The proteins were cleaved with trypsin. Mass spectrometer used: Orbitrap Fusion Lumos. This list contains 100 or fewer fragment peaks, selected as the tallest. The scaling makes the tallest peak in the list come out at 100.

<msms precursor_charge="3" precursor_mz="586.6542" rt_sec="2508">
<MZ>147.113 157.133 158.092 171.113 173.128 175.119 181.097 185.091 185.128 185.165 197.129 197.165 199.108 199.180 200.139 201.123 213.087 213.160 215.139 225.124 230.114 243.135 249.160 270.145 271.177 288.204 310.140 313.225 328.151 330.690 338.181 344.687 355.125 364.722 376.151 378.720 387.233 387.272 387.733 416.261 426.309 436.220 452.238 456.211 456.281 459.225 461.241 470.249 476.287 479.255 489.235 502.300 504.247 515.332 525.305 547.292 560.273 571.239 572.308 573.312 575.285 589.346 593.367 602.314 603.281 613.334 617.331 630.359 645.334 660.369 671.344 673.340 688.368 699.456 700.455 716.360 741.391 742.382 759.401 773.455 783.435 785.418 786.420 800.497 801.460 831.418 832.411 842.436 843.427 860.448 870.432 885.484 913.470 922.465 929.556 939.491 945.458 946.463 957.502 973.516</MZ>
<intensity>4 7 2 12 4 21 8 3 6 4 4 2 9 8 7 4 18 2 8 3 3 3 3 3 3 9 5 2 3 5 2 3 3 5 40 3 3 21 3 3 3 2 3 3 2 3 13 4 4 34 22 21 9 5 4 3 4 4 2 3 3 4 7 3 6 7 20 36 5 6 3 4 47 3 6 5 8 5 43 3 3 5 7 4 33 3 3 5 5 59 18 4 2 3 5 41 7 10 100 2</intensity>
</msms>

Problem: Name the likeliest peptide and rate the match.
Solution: IAKPDYLPTEQDVLR, probability 0.99

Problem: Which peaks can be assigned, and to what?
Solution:
| m/z | ion |
|---|---|
| 175.119 | y1 |
| 288.204 | y2 |
| 387.272 | y3 |
| 502.300 | y4 |
| 630.359 | y5 |
| 759.401 | y6 |
| 860.448 | y7 |
| 957.502 | y8 |
| 479.255 | y8 2+ |
| 617.331 | y10 2+ |
| 185.128 | b2 |
| 313.225 | b3 |
| 525.305 | b5 |
| 688.368 | b6 |
| 344.687 | b6 2+ |
| 801.460 | b7 |
| 158.092 | y1-NH3 |
| 271.177 | y2-NH3 |
| 613.334 | y5-NH3 |
| 741.391 | y6-H2O |
| 742.382 | y6-NH3 |
| 842.436 | y7-H2O |
| 843.427 | y7-NH3 |
| 939.491 | y8-H2O |
| 470.249 | y8-H2O 2+ |
| 197.129 | b4-NH3 2+ |
| 671.344 | b6-NH3 |
| 783.435 | b7-H2O |
| 157.133 | a2 |
| 660.369 | a6 |
| 773.455 | a7 |
| 171.113 | PT-CO internal |
| 181.097 | PT-H2O internal |
| 185.091 | PD-CO internal |
| 185.165 | VL-CO internal |
| 199.108 | PT internal |
| 200.139 | AK internal |
| 213.087 | PD internal |
| 213.160 | VL internal |
| 310.140 | PTE-H2O internal |
| 328.151 | PTE internal |
| 376.151 | PDY internal |
| 456.211 | PTEQ internal |
| 489.235 | PDYL internal |
| 504.247 | KPDY internal |
| 571.239 | PTEQD internal |

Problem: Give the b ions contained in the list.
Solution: b2, b3, b5, b6 and b7.

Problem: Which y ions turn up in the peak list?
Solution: y1, y2, y3, y4, y5, y6, y7, y8 and y10.